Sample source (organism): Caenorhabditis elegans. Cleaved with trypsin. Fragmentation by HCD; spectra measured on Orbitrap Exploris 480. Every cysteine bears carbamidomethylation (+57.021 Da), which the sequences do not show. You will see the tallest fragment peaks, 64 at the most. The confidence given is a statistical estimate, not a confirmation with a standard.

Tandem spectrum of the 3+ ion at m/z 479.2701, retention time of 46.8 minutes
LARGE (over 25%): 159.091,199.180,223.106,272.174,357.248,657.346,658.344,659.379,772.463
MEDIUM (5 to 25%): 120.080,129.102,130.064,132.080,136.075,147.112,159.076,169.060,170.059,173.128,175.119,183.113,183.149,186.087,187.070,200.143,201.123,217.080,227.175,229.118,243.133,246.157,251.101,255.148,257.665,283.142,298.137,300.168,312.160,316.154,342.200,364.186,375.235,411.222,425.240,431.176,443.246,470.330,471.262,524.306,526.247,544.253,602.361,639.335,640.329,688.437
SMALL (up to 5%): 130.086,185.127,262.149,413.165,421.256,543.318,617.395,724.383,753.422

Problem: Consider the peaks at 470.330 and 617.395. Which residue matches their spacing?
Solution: The spacing of 147.065 matches phenylalanine (F), whose residue mass is 147.068.

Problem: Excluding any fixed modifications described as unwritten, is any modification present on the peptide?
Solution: No, nothing to report.

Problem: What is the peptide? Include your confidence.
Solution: SYIAQGQAFIPLK (99%)

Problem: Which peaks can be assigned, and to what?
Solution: 120.080 imm. F, 129.102 y1-H2O, 130.086 y1-NH3, 136.075 imm. Y, 147.112 y1, 223.106 a2, 251.101 b2, 357.248 y3, 364.186 b3, 470.330 y4, 617.395 y5, 688.437 y6